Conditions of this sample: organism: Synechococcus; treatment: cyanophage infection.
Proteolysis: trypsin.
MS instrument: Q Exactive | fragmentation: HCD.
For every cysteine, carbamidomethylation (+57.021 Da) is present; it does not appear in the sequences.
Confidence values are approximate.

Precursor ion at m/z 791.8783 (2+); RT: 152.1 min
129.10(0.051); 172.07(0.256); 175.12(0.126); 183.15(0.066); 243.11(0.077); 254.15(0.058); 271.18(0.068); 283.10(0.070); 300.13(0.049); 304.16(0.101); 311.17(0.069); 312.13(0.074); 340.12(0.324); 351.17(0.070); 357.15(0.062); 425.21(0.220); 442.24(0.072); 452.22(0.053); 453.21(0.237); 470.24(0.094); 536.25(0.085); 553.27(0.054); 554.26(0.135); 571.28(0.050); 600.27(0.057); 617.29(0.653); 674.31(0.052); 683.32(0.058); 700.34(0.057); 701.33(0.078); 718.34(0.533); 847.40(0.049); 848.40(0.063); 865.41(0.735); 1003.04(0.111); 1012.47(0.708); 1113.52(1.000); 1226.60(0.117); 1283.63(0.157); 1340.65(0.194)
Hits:
1. GNAGGLTFFTPSEER: 98%
Elemental formula: C69H103N19O24
Calculated monoisotopic mass: 1581.7423 Da
Precursor mass error: -0.2 ppm
Backbone bonds with an ion: 10 of 14
Interpreted peaks:
ion	m/z
y9	1113.52
y8	1012.47
y5	617.29
y6	718.34
b5-NH3	340.12
b2	172.07
b6-NH3	453.21
y12	1340.65
y11	1283.63
b7-NH3	554.26
y1	175.12
y10	1226.60
y2	304.16
b6	470.24
b8-NH3	701.33
b3	243.11
a6	442.24
b4-NH3	283.10
b9-NH3	848.40
b5	357.15
y5-NH3	600.27
b8-H2O	700.34
b7-H2O	553.27
b6-H2O	452.22
b7	571.28
b4	300.13